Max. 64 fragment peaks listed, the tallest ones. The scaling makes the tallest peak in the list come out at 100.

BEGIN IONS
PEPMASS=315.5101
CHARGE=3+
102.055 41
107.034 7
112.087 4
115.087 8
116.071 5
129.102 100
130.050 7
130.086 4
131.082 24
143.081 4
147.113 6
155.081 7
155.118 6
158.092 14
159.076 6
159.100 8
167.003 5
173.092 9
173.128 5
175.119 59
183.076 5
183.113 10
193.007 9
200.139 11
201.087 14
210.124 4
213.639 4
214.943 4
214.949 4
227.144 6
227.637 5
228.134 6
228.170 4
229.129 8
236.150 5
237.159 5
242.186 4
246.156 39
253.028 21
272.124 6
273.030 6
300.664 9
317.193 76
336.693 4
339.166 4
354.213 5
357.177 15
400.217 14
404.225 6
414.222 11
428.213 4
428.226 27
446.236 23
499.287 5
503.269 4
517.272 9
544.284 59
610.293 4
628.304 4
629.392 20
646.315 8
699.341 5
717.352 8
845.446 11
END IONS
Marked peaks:
mz,ion
175.119,y_1 +R
246.156,y_2 +A
317.193,y_3 +A
159.100,y_3 2+
446.236,y_4 +E
517.272,y_5 +A
646.315,y_6 +E
717.352,y_7 +A
845.446,y_8 +K
228.170,b_2 +VK
499.287,b_5 +AEA
158.092,y_1-NH3
229.129,y_2-NH3
428.226,y_4-H2O
628.304,y_6-H2O
699.341,y_7-H2O
414.222,y_8-H2O 2+
272.124,internal-AEA
400.217,internal-KAEA
102.055,imm E
112.087,imm R-NH3
Sequence: VKAEAEAAR - 0.99
Molecular formula: C39H69N13O14 | Precursor error: -0.2 ppm | Intensity explained: 46% | Cleavages seen: 8 of 8 | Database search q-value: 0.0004 | Source protein: Plectin (PLEC, Q15149)

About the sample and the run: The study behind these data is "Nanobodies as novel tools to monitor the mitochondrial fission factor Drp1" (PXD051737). Species sampled: Homo sapiens. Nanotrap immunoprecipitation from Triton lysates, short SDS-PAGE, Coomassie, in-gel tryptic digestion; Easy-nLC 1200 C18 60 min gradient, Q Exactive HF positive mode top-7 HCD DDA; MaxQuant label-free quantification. The sample: strain: U2OS; material: cell lysate pull-down (bound fraction); extract: nanotrap immunoprecipitation. The digest was prepared with trypsin. Data acquired on Q Exactive HF. Fragment m/z values are singly charged equivalents where a charge could be assigned, and as recorded otherwise.